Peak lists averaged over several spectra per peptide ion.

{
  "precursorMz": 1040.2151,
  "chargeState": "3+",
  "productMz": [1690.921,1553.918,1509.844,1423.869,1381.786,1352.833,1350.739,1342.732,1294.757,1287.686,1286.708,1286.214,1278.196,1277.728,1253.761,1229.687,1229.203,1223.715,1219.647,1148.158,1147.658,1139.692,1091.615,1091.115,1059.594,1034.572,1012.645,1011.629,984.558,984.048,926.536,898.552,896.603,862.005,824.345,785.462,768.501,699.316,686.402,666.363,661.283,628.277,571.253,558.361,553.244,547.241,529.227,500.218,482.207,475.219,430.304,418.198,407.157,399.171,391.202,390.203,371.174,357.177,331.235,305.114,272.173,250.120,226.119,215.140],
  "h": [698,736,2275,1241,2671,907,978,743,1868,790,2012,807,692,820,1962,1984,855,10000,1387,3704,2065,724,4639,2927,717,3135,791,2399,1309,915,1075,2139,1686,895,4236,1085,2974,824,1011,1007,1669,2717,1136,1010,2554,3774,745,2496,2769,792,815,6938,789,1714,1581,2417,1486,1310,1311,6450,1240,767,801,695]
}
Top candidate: EFLENY(+28.99)LLTDEGLEAVNKDKPLGAVALK
Reliability: 0.99
Other possibilities: none close
Modified residues: nitrosylation on Y6; Elemental formula: C140H224N34O46; Theoretical neutral mass: 3117.6234 Da; Intensity explained: 32%; From protein: Maltose/maltodextrin-binding periplasmic protein (malE, P0AEX9); Species: Escherichia coli
Assigned peaks: y21++ iso1 at 1091.62, y22++ iso1 at 1148.16, y20++ at 1034.57, y8 at 768.50, y21++ at 1091.12, b3 at 390.20, y10 at 1011.63, y22++ at 1147.66, y12 at 1253.76, y9 at 896.60, y3 at 331.24, int LEN at 357.18, y19++ iso1 at 984.56, y14 at 1423.87, y18++ at 926.54, y6 at 558.36, y19++ at 984.05, y13 at 1352.83, y17++ at 862.01, y4 at 430.30, y10 iso1 at 1012.65

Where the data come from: The specimen is from Escherichia coli. For these spectra the fragmentation method was HCD.